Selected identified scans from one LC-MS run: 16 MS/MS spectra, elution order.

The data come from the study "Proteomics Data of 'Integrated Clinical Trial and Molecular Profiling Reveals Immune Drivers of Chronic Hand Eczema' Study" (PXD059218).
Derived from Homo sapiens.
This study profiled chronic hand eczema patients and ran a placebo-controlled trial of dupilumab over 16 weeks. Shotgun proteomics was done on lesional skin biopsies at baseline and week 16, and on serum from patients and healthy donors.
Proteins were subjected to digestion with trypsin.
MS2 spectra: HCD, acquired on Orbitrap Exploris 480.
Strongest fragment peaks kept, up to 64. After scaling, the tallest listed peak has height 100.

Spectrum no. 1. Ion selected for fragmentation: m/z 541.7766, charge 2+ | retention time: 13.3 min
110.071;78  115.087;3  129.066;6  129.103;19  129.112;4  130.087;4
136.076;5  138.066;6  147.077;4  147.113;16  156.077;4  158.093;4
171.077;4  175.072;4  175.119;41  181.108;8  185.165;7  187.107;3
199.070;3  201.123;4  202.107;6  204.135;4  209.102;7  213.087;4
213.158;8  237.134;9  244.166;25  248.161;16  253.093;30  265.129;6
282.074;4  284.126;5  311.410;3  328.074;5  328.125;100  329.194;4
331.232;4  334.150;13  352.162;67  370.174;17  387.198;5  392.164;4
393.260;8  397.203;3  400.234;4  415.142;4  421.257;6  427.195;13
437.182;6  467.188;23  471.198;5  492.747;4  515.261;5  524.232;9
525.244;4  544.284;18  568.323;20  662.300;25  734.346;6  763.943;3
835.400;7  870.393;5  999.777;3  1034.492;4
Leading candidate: VLAHPSDDTK (0.90)
Error: -1.6 ppm | Share of listed intensity explained: 29% | From protein: Epiplakin (EPPK1, P58107)
Peaks accounted for: 110.071 immonium H, 129.103 y1-H2O, 130.087 y1-NH3, 147.113 y1, 185.165 a2, 213.158 b2, 248.161 y2, 393.260 a4, 421.257 b4, 427.195 y8-NH3^2, 437.182 internal-HPSD, 662.300 y6, 835.400 b8, 870.393 y8

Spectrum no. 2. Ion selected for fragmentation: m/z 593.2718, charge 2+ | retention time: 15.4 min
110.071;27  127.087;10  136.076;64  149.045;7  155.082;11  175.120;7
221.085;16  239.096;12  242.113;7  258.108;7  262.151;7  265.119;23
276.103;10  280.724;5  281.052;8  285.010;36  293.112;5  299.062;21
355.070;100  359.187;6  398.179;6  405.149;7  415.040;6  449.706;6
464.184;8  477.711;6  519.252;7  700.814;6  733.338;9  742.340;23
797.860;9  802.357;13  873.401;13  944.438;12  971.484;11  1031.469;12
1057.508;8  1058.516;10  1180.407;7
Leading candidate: GPSAAGEQEPDK (0.90)
Error: -1.6 ppm | Share of listed intensity explained: 15% | From protein: Methionine aminopeptidase 2 (METAP2, P50579)
Peaks accounted for: 127.087 a2, 155.082 b2, 242.113 b3, 359.187 y3, 802.357 y7, 873.401 y8, 944.438 y9, 1031.469 y10

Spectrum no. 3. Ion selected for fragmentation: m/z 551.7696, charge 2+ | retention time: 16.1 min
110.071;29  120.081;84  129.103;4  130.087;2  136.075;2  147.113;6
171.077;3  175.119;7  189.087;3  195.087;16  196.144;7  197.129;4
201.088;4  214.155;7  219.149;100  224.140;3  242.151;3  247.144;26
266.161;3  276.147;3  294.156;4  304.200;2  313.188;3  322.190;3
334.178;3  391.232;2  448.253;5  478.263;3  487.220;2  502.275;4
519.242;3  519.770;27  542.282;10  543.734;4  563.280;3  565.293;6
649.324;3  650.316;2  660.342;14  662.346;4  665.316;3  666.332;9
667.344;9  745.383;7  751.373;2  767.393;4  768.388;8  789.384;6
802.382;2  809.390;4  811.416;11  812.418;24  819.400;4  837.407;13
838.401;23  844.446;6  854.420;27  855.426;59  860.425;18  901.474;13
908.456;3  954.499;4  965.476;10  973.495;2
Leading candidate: HGVM(ox)VDATTR (0.90)
Error: +0.9 ppm | Share of listed intensity explained: 20% | From protein: Ankyrin-1 (ANK1, P16157)
Peaks accounted for: 110.071 immonium H, 175.119 y1, 195.087 b2, 266.161 a3, 276.147 b3-H2O, 294.156 b3, 448.253 y4, 519.770 prec-CH4SO^2, 563.280 y5, 662.346 y6, 745.383 y7-CH4SO, 809.390 y7, 901.474 y9-CH4SO, 908.456 y8, 965.476 y9

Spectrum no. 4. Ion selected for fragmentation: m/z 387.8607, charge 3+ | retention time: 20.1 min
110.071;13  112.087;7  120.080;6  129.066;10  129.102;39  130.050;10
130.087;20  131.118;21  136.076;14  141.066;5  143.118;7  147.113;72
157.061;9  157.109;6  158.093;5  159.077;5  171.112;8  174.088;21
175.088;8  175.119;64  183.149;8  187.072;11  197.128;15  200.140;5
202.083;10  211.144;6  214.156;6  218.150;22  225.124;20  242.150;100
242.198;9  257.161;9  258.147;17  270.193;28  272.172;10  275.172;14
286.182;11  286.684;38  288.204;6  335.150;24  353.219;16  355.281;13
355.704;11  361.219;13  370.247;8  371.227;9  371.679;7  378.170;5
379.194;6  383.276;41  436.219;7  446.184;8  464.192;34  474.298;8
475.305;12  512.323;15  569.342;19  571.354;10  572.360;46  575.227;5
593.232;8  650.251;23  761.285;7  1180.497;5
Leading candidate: RLLEGEEC(cam)R (0.99)
Error: -0.5 ppm | Share of listed intensity explained: 30% | From protein: Keratin, type II cytoskeletal 78 (KRT78, Q8N1N4)
Peaks accounted for: 112.087 immonium R-NH3, 157.109 y1-H2O, 158.093 y1-NH3, 175.119 y1, 242.198 a2, 270.193 b2, 335.150 y2, 355.281 a3, 383.276 b3, 446.184 y3-H2O, 464.192 y3, 512.323 b4, 569.342 b5, 575.227 y4-H2O, 593.232 y4, 650.251 y5, 761.285 y6-H2O

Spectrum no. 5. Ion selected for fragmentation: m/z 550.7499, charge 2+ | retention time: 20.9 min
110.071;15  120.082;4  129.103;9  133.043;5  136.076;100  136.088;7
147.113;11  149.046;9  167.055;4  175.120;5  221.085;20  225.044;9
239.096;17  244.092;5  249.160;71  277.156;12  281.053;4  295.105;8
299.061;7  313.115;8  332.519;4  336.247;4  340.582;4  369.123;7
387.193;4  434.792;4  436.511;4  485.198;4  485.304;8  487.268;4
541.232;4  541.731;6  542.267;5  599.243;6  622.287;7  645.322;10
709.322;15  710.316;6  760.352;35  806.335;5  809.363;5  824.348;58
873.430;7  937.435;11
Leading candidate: YLDSAM(ox)QEK (0.99)
Error: -0.3 ppm | Share of listed intensity explained: 64% | From protein: Chloride intracellular channel protein 3 (CLIC3, O95833)
Peaks accounted for: 129.103 y1-H2O, 136.076 immonium Y, 147.113 y1, 249.160 a2, 277.156 b2, 387.193 y3-NH3, 622.287 y5, 645.322 y6-CH4SO, 709.322 y6, 760.352 y7-CH4SO, 806.335 y7-H2O, 824.348 y7, 873.430 y8-CH4SO, 937.435 y8

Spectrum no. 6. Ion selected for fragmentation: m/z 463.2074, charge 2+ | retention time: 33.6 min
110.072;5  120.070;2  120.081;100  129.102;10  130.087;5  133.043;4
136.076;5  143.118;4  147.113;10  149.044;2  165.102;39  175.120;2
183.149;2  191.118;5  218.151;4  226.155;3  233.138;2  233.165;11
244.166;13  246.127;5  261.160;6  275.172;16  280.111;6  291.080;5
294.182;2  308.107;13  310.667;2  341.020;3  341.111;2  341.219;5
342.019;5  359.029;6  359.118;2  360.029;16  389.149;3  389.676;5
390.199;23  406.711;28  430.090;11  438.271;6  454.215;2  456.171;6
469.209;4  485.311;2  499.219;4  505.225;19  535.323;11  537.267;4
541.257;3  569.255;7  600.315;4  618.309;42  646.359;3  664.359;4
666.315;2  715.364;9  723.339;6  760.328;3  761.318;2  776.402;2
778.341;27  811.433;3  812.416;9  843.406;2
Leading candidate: MAGEENFK (0.99)
Error: -0.9 ppm | Share of listed intensity explained: 24% | From protein: Solute carrier family 22 member 14 (SLC22A14, Q9Y267)
Peaks accounted for: 120.081 immonium F, 129.102 y1-H2O, 130.087 y1-NH3, 147.113 y1, 294.182 y2, 389.149 b4, 537.267 y4, 666.315 y5
Probable co-eluting peptide: IFEPPPPK [z=2] - 244.166 y2, 261.160 b2, 341.219 y3, 438.271 y4, 535.323 y5, 811.433 y7

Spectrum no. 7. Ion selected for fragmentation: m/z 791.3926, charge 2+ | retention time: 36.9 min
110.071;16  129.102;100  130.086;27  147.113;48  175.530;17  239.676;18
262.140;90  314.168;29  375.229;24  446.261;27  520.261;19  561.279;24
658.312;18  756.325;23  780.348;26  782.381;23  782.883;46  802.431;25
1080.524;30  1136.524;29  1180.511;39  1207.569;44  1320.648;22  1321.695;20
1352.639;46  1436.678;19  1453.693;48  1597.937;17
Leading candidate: KTGSQYDIQDAIDK (0.99)
Error: +1.5 ppm | Share of listed intensity explained: 74% | From protein: Desmoplakin (DSP, P15924)
Peaks accounted for: 129.102 y1-H2O, 130.086 y1-NH3, 147.113 y1, 262.140 y2, 375.229 y3, 446.261 y4, 780.348 b7, 782.381 prec-H2O^2, 782.883 prec-NH3^2, 802.431 y7, 1080.524 y9, 1136.524 b10, 1207.569 b11, 1320.648 b12, 1352.639 y12, 1436.678 y13-NH3, 1453.693 y13

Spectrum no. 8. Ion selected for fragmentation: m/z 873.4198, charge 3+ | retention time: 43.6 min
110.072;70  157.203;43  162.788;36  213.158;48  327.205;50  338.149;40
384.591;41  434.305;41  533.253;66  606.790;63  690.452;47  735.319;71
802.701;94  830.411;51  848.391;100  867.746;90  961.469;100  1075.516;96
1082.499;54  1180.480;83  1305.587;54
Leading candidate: VLNQNQHENDITHNLLSDTC(cam)PR (0.90)
Error: +2.8 ppm | Share of listed intensity explained: 67% | From protein: T-cell surface glycoprotein CD1a (CD1A, P06126)
Peaks accounted for: 110.072 immonium H, 213.158 b2, 327.205 b3, 533.253 y4, 606.790 y10^2, 735.319 y6, 802.701 y20^3, 848.391 y7, 867.746 prec-NH3^3, 961.469 y8, 1075.516 y9, 1082.499 y18^2

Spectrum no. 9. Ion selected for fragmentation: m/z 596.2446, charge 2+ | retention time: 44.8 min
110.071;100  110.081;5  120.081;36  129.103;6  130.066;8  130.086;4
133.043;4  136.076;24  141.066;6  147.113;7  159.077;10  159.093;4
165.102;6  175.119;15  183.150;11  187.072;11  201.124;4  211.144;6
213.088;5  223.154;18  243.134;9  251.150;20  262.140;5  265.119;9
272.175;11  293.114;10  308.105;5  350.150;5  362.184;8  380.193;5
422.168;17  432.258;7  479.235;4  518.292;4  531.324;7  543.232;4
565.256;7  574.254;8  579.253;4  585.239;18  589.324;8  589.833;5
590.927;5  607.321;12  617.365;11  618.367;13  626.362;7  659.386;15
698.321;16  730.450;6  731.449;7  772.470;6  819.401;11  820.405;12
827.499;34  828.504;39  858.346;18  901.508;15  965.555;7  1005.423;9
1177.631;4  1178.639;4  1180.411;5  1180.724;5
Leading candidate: GEFC(cam)LYC(cam)DK (0.99)
Error: +0.9 ppm | Share of listed intensity explained: 26% | From protein: Interleukin-37 (IL37, Q9NZH6)
Peaks accounted for: 120.081 immonium F, 129.103 y1-H2O, 130.086 y1-NH3, 133.043 immonium C(cam), 136.076 immonium Y, 147.113 y1, 159.077 a2, 187.072 b2, 262.140 y2, 422.168 y3, 585.239 y4, 698.321 y5, 858.346 y6, 1005.423 y7
Probable co-eluting peptide: HLEINPDHPIVETLR [z=3] - 175.119 y1, 251.150 b2, 380.193 b3, 518.292 y4, 607.321 b5, 617.365 y5, 730.450 y6, 819.401 b7, 827.499 y7

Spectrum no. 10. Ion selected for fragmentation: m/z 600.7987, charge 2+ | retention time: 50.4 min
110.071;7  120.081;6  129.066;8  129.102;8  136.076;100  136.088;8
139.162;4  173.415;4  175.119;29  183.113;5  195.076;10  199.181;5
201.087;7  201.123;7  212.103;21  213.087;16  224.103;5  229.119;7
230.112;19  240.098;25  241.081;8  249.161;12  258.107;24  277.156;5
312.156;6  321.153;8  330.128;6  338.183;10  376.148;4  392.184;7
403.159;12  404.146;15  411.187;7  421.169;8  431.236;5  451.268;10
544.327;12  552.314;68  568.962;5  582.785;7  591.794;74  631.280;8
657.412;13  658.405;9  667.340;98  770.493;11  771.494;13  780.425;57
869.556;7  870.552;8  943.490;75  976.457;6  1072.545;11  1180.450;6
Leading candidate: QEYLDTLYR (0.99)
Error: +0.5 ppm | Share of listed intensity explained: 73% | From protein: Eukaryotic translation initiation factor 3 subunit E (EIF3E, P60228)
Peaks accounted for: 136.076 immonium Y, 175.119 y1, 201.123 internal-LD-CO, 229.119 internal-LD, 230.112 a2, 240.098 b2-H2O, 241.081 b2-NH3, 249.161 internal-YL-CO, 258.107 b2, 277.156 internal-YL, 321.153 y2-NH3, 338.183 y2, 392.184 internal-YLD, 403.159 b3-H2O, 404.146 b3-NH3, 421.169 b3, 451.268 y3, 552.314 y4, 591.794 prec-H2O^2, 631.280 b5-H2O, 667.340 y5, 780.425 y6, 943.490 y7
Probable co-eluting peptide: EAEVLLLQQR [z=2] - 201.087 b2, 330.128 b3, 431.236 y3, 770.493 y6, 869.556 y7

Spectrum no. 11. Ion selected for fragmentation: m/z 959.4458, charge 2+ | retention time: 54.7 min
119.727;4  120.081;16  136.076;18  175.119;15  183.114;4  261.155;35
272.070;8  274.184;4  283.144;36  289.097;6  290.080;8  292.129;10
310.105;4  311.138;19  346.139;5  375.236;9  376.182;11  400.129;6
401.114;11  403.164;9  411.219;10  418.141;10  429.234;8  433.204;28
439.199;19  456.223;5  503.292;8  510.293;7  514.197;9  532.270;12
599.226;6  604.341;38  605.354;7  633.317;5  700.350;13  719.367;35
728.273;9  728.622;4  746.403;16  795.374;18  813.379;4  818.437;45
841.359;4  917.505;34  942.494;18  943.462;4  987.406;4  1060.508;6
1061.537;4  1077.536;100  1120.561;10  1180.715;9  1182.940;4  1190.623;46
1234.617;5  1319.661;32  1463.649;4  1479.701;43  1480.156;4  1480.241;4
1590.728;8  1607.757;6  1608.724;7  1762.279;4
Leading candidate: FYQC(cam)EIC(cam)VVDTQTVR (0.99)
Error: +0.5 ppm | Share of listed intensity explained: 69% | From protein: Ubiquitin thioesterase OTU1 (YOD1, Q5VVQ6)
Peaks accounted for: 120.081 immonium F, 136.076 immonium Y, 175.119 y1, 272.070 internal-C(cam)E-H2O, 274.184 y2, 283.144 a2, 289.097 internal-QC(cam), 290.080 internal-C(cam)E, 292.129 internal-YQ, 311.138 b2, 375.236 y3, 400.129 internal-QC(cam)E-H2O, 403.164 internal-C(cam)EI, 418.141 internal-QC(cam)E, 439.199 b3, 503.292 y4, 599.226 b4, 604.341 y5, 719.367 y6, 728.273 b5, 795.374 y13-H2O^2, 818.437 y7, 841.359 b6, 917.505 y8, 1060.508 y9-NH3, 1077.536 y9, 1190.623 y10, 1319.661 y11, 1479.701 y12, 1590.728 y13-NH3, 1607.757 y13

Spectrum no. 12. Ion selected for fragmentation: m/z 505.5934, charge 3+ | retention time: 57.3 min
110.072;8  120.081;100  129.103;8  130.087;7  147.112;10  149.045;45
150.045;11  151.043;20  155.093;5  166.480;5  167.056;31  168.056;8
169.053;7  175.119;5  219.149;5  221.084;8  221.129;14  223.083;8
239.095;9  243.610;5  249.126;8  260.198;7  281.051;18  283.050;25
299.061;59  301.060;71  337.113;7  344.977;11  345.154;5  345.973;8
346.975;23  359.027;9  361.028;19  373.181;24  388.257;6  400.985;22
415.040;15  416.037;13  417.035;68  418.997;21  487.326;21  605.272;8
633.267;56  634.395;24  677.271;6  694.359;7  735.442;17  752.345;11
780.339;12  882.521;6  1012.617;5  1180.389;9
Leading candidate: RTDMEFTFVQLK (0.99)
Error: -1.0 ppm | Share of listed intensity explained: 34% | From protein: Keratin, type II cytoskeletal 80 (KRT80, Q6KB66)
Peaks accounted for: 120.081 immonium F, 129.103 y1-H2O, 130.087 y1-NH3, 147.112 y1, 243.610 b4-H2O^2, 260.198 y2, 373.181 b3, 388.257 y3, 487.326 y4, 605.272 a5, 633.267 b5, 634.395 y5, 735.442 y6, 752.345 a6, 780.339 b6

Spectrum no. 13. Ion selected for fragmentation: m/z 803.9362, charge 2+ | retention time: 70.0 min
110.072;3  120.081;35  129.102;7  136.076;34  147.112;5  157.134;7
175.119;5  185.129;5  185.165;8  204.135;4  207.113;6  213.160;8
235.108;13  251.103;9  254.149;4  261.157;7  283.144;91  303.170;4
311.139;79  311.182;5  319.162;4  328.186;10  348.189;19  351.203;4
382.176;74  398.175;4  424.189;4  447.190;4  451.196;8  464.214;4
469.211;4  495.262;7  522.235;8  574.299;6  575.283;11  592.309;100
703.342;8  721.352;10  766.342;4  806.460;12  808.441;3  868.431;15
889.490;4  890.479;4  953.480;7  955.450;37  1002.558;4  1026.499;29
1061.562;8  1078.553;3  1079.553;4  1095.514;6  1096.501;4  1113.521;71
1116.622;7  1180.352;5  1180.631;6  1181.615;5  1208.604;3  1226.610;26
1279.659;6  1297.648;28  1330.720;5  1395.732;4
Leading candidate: VLDVNLM(ox)GTFNVIR (0.90)
Error: +1.9 ppm | Share of listed intensity explained: 11% | From protein: 3-hydroxyacyl-CoA dehydrogenase type-2 (HSD17B10, Q99714)
Peaks accounted for: 120.081 immonium F, 175.119 y1, 185.165 a2, 213.160 b2, 328.186 b3, 806.460 y7, 889.490 y8-CH4SO, 953.480 y8, 1180.631 y10, 1279.659 y11

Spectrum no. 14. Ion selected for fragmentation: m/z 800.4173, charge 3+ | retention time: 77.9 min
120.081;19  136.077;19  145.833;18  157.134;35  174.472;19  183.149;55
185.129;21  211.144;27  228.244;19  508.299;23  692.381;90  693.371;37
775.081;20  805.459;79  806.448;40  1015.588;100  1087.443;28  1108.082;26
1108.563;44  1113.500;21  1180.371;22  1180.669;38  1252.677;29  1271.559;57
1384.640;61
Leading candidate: IANDNSLNHEYLPILGLAEFR (0.90)
Error: +0.8 ppm | Share of listed intensity explained: 65% | From protein: Aspartate aminotransferase, cytoplasmic (GOT1, P17174)
Peaks accounted for: 120.081 immonium F, 136.077 immonium Y, 157.134 a2, 183.149 internal-LP-CO, 185.129 b2, 211.144 internal-LP, 508.299 y9^2, 692.381 y6, 805.459 y7, 1015.588 y9, 1108.082 y19^2, 1271.559 b11, 1384.640 b12

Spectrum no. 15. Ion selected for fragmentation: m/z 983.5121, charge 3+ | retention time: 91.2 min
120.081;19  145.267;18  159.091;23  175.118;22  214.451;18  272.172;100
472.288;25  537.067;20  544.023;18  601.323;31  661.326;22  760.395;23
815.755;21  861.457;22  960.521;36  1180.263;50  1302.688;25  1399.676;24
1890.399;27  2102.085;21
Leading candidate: AGVVSTGLIQNGDWTFQTLVM(ox)LETVPR (0.90)
Error: +1.1 ppm | Share of listed intensity explained: 54%
Peaks accounted for: 120.081 immonium F, 159.091 immonium W, 175.118 y1, 272.172 y2, 472.288 y4, 601.323 y5, 861.457 y7, 960.521 y8, 1302.688 y11

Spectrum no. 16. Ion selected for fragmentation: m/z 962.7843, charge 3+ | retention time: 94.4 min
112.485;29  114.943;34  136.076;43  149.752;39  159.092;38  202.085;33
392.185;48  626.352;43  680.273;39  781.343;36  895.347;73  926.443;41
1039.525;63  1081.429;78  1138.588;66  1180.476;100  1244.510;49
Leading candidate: QPGC(cam)LLEQLVLYDIYWSEEMEDR (0.90)
Error: +2.0 ppm | Share of listed intensity explained: 53% | From protein: Ribonuclease inhibitor (RNH1, P13489)
Peaks accounted for: 136.076 immonium Y, 159.092 immonium W, 392.185 internal-LYD, 895.347 y7, 926.443 b8, 1039.525 b9, 1081.429 y8, 1138.588 b10